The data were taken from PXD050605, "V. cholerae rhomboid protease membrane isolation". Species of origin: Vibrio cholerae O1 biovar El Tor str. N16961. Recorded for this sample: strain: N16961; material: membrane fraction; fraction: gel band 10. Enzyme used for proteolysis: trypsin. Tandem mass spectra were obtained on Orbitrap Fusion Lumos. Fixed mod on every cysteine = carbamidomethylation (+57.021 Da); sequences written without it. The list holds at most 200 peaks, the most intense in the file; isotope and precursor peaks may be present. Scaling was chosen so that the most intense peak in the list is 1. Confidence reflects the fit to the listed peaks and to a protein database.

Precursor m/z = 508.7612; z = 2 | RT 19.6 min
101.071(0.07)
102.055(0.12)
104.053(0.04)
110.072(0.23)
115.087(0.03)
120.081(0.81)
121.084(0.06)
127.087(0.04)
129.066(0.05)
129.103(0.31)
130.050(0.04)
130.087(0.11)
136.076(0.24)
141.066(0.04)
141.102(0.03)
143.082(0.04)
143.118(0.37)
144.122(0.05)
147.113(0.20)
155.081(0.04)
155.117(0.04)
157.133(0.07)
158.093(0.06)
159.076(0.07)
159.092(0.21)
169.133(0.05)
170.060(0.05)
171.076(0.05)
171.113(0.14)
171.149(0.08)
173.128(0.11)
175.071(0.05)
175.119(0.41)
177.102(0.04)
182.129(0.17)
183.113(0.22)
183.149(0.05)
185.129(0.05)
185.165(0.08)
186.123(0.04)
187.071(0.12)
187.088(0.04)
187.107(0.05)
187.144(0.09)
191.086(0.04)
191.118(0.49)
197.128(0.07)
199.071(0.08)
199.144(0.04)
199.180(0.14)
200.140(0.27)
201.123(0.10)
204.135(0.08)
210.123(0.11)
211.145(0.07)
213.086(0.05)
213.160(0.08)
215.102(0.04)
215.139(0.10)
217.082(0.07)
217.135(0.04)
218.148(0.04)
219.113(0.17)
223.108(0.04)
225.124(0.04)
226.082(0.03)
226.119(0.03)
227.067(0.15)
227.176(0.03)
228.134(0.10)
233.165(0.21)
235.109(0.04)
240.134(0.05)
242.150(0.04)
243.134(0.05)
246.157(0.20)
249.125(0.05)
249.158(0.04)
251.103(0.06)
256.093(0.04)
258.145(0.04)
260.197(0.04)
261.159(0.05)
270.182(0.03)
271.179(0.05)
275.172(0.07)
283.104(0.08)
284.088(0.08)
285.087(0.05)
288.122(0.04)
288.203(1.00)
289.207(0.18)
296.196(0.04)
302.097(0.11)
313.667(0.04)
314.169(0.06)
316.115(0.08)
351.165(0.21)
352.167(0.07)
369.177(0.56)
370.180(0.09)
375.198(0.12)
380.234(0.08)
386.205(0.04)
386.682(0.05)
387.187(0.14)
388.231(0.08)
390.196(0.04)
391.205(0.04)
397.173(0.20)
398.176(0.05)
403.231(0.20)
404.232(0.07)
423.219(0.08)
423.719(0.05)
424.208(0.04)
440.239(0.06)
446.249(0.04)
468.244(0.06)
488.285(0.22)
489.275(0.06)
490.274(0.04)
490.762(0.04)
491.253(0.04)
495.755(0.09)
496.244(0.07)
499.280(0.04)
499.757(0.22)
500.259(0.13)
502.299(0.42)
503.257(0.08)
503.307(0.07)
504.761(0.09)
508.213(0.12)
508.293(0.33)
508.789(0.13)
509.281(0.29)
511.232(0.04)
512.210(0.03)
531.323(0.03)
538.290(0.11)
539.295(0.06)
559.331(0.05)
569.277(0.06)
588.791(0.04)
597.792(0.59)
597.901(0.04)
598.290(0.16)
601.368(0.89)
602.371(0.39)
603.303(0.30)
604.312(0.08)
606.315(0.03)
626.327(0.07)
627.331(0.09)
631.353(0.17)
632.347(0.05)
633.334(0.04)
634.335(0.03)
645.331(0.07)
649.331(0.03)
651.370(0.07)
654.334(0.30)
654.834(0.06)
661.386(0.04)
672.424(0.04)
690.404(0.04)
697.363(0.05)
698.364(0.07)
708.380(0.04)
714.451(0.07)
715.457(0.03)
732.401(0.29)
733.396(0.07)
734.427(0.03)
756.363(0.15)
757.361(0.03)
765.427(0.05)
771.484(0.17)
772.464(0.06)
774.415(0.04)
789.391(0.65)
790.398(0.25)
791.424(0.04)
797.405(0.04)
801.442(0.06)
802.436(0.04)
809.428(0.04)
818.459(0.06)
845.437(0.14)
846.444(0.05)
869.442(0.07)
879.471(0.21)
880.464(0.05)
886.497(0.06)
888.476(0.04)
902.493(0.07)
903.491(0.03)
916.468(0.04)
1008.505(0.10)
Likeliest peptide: QVWDIEAR
Confidence in the match: 0.99
Not ruled out: none found
Molecular formula: C45H69N13O14
Share of listed intensity explained: 14%
Cleavages seen: 5 of 7
Protein: Gonadoliberin III-related protein (VC_1161, Q9KSU5)
Location: 40-47
Protein's organism: Vibrio cholerae
Precursor neutral mass: 1015.508 Da
Order taken from the database: Q1-V2, W3-D4
Explained peaks: y1 175.119, y2 246.157, y3 375.198, y4 488.285, y6 789.391, b2 228.134, y1-NH3 158.093, y6-NH3++ 386.682, b2-H2O 210.123, b4-H2O 511.232, b4-NH3 512.210, a1 101.071, a2 200.140, precursor-H2O++ 499.757, immonium E 102.055, immonium W 159.092, precursor-H2O++ 13C 500.259, y6 13C 790.398
Looks chimeric with: AFIGEEFTKDNVR [z=3] - b2 219.113, y3 388.231, y4 503.257, y5 631.353, y6 732.401, y7 879.471, y8 1008.505